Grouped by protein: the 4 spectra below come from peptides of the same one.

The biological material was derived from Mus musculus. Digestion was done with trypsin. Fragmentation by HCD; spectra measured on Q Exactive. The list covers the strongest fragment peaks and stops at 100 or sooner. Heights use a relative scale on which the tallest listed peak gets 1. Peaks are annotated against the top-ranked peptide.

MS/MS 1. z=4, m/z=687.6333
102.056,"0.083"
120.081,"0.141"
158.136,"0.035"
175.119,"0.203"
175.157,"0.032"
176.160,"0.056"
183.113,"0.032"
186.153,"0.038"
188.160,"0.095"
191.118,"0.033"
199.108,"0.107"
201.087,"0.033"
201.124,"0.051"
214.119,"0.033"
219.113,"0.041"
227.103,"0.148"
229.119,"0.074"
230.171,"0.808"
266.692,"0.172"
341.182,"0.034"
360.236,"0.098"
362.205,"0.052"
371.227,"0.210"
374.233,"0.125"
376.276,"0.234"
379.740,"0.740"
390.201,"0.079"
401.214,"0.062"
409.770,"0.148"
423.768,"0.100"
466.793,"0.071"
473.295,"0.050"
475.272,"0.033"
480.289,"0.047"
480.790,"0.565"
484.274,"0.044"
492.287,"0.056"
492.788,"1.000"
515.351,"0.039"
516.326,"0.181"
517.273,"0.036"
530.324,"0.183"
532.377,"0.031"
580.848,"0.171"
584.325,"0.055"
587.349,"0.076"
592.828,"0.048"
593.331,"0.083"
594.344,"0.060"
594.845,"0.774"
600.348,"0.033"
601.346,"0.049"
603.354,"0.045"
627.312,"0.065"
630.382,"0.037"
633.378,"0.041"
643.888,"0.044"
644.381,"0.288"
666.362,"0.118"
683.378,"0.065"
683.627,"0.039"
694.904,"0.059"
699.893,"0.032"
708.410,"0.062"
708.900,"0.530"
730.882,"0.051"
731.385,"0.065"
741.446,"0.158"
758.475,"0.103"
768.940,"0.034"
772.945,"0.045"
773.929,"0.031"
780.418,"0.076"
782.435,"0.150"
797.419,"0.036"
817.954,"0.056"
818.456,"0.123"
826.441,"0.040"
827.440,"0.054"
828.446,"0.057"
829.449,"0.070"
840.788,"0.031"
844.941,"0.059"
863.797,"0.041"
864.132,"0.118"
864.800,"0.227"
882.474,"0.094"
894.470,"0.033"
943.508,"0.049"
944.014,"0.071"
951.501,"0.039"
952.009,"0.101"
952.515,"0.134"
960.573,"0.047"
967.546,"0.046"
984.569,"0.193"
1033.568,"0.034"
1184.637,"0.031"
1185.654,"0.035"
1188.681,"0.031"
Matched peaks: {"y1 +K(tmt)": 376.28, "y2 +R": 532.38, "y2²⁺": 266.69, "y4 +PE": 758.48, "y4²⁺": 379.74, "y6 +PE": 984.57, "y6²⁺": 492.79, "y8²⁺ +AE": 592.83, "y9²⁺ +F": 666.36, "y10²⁺ +E": 730.88, "y11²⁺ +V": 780.42, "y12²⁺ +E": 844.94, "y13²⁺ +V": 894.47, "y14²⁺ +N": 951.50, "b1 +(tmt)-C(cam)": 390.20, "b2²⁺ +K(tmt)": 374.23, "b3²⁺ +V": 423.77, "b4 +N": 960.57, "b4²⁺": 480.79, "b5²⁺ +V": 530.32, "b6 +E": 1188.68, "b6²⁺": 594.85, "b7²⁺ +V": 644.38, "b8²⁺ +E": 708.90, "b9²⁺ +F": 782.44, "b10²⁺ +A": 817.95, "b11²⁺ +E": 882.47, "y2-NH3": 515.35, "y4-NH3": 741.45, "y4-NH3²⁺": 371.23, "y6-NH3": 967.55, "y6-NH3²⁺": 484.27, "b8-H2O²⁺": 699.89, "b9-NH3²⁺": 773.93, "a1": 362.21, "p-NH3⁴⁺": 683.38, "int(FA-CO)": 191.12, "int(EP-CO)": 199.11, "int(AE)": 201.09, "int(VE-CO)": 201.12, "int(VN)": 214.12, "int(FA)": 219.11, "int(EP)": 227.10, "int(VE)": 229.12, "E immonium": 102.06, "F immonium": 120.08, "cleaved tag": 230.17, "p-NH3⁴⁺ iso1": 683.63, "y10²⁺ iso1": 731.39}
Possible identities: {"(tmt)-C(cam)K(tmt)VNVEVEFAEPEPERK(tmt)": "99%"}

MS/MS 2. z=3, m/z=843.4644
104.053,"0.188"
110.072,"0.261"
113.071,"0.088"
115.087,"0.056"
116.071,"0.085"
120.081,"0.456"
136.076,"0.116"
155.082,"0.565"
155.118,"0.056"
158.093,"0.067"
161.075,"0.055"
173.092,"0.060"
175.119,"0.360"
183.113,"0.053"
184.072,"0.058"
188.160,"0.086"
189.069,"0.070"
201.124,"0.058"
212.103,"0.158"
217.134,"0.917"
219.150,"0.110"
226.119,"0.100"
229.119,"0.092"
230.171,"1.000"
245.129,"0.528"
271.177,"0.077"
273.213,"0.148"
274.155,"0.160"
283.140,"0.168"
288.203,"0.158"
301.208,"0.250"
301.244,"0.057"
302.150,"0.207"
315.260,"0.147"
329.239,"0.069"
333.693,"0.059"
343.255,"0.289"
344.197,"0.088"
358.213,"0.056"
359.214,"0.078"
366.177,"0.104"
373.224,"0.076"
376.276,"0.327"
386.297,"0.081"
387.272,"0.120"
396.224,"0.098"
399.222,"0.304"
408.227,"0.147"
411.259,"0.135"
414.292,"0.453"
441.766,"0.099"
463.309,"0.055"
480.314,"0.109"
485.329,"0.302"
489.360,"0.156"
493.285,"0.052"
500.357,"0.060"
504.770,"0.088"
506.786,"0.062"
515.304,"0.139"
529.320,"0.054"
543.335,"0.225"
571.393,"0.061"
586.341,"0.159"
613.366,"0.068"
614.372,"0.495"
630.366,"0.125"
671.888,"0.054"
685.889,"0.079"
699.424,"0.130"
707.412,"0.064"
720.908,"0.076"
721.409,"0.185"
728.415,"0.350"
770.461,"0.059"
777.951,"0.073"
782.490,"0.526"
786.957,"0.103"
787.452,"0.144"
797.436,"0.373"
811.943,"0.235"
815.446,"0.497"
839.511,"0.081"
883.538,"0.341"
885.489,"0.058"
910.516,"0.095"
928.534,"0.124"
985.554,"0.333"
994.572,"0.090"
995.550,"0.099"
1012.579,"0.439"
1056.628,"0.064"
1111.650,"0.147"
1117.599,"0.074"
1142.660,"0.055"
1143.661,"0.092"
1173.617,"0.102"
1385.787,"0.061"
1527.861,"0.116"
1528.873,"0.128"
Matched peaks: {"y1 +R": 175.12, "y2 +I": 288.20, "y3 +V": 387.27, "y4 +L": 500.36, "y5 +A": 571.39, "y7 +PN": 782.49, "y8 +T": 883.54, "y9 +E": 1012.58, "y10 +V": 1111.65, "b1 +(tmt)-I": 343.26, "b2 +A": 414.29, "b3 +A": 485.33, "b4 +E": 614.37, "b5 +N": 728.42, "b6 +S": 815.45, "b7 +I": 928.53, "b8 +G": 985.55, "b10 +MG": 1173.62, "y1-NH3": 158.09, "y2-NH3": 271.18, "y9-H2O": 994.57, "y9-NH3": 995.55, "b6-H2O": 797.44, "b7-H2O": 910.52, "a1": 315.26, "a2": 386.30, "a6": 787.45, "int(PNA)": 283.14, "int(GPF)": 302.15, "int(PFV)": 344.20, "int(PNAL)": 396.22, "M immonium": 104.05, "F immonium": 120.08, "cleaved tag": 230.17}
Possible identities: {"(tmt)-IAAENSIGMGPFVETPNALVIR": "99%"}

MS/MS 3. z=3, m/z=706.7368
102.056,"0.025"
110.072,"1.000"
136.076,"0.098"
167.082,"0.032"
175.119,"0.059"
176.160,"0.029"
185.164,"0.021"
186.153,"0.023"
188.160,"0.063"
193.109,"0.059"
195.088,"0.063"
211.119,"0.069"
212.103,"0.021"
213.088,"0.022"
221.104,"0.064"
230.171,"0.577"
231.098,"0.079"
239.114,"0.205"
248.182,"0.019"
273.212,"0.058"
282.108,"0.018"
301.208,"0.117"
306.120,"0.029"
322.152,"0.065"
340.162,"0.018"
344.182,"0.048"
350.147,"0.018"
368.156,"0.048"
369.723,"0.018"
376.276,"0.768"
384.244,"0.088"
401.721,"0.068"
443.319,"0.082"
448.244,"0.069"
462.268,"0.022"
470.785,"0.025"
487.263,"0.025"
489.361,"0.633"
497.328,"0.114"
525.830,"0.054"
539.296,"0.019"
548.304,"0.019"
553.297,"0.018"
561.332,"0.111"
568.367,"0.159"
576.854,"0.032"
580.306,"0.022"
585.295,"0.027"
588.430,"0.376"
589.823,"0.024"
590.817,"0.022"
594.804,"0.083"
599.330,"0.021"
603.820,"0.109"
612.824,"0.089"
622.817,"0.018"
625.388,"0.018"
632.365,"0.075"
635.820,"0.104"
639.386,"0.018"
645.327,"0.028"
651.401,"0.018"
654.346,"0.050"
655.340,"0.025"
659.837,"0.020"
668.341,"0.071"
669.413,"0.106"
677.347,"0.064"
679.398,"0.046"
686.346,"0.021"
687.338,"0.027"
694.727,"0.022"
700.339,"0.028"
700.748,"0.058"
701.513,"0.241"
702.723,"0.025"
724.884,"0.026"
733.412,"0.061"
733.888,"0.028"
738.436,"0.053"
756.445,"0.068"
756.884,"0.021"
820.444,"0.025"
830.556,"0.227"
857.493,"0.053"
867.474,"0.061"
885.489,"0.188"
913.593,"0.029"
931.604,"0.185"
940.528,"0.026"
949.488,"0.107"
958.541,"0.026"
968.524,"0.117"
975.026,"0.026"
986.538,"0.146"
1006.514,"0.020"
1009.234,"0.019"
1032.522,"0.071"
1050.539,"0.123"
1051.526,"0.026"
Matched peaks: {"y1 +K(tmt)": 376.28, "y2 +I": 489.36, "y3 +V": 588.43, "y4 +L": 701.51, "y5 +E": 830.56, "y6 +T": 931.60, "b1 +(tmt)-A": 301.21, "b2 +M(ox)": 448.24, "b3 +I": 561.33, "b4 +A": 632.37, "b5 +T": 733.41, "b6 +S": 820.44, "b7 +E": 949.49, "b8 +T": 1050.54, "y6-H2O": 913.59, "y7-H2O²⁺": 525.83, "b2-CH4SO": 384.24, "b3-CH4SO": 497.33, "b4-CH4SO": 568.37, "b5-CH4SO": 669.41, "b6-CH4SO": 756.45, "b7-CH4SO": 885.49, "b8-CH4SO": 986.54, "b8-H2O": 1032.52, "b9-H2O²⁺": 585.30, "b10-H2O²⁺": 635.82, "b11-H2O²⁺": 700.34, "b12-H2O²⁺": 756.88, "a1": 273.21, "int(TH-CO)": 211.12, "int(ET-H2O)": 213.09, "int(TH-H2O)": 221.10, "int(ET)": 231.10, "int(TH)": 239.11, "int(THT-H2O)": 322.15, "int(THT)": 340.16, "int(TEL)": 344.18, "int(ETH-H2O)": 350.15, "int(ETH)": 368.16, "E immonium": 102.06, "H immonium": 110.07, "cleaved tag": 230.17}
Possible identities: {"(tmt)-AM(ox)IATSETHTELVIK(tmt)": "99%"}

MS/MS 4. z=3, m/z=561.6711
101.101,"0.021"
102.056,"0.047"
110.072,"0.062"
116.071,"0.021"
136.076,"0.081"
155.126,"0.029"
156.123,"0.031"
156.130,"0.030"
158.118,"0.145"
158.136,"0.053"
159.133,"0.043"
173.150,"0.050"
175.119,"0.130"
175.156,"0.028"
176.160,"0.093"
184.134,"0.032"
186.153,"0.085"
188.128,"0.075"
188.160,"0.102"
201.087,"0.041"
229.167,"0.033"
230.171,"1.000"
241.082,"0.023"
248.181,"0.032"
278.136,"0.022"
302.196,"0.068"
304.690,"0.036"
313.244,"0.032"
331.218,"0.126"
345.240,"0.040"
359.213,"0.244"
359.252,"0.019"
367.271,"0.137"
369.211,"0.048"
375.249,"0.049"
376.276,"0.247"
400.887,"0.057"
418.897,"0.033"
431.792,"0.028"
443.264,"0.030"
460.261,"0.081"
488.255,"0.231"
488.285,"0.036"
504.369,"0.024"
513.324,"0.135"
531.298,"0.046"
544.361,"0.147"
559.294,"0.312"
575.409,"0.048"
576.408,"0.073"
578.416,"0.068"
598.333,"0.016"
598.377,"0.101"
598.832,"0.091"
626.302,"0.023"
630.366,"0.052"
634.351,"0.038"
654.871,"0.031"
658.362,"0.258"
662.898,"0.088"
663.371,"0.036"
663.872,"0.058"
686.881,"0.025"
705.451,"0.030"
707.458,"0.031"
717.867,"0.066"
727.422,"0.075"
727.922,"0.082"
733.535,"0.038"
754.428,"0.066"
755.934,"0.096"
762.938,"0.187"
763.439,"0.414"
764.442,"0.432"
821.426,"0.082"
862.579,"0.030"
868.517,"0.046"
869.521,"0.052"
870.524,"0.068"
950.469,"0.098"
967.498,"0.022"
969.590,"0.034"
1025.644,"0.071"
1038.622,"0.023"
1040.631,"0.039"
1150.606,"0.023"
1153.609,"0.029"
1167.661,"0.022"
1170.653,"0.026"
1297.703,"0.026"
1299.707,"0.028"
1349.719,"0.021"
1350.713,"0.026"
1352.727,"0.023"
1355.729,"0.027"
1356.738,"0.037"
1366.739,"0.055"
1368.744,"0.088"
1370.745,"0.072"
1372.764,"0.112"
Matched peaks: {"y1 +K(tmt)": 376.28, "y2 +K(tmt)": 733.54, "y2²⁺": 367.27, "y3 +E": 862.58, "y3²⁺": 431.79, "y4 +Y": 1025.64, "y4²⁺": 513.32, "y6²⁺ +AV": 598.38, "y7²⁺ +E": 662.90, "b1 +(tmt)-E": 359.21, "b2 +E": 488.26, "b3 +A": 559.29, "b4 +V": 658.36, "b5 +Y": 821.43, "b6 +E": 950.47, "y1-NH3": 359.25, "a1": 331.22, "a2": 460.26, "a3": 531.30, "a4": 630.37, "E immonium": 102.06, "Y immonium": 136.08, "cleaved tag": 230.17}
Possible identities: {"(tmt)-EEAVYEK(tmt)K(tmt)": "99%"}

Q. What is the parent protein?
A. Titin (Ttn, A2ASS6).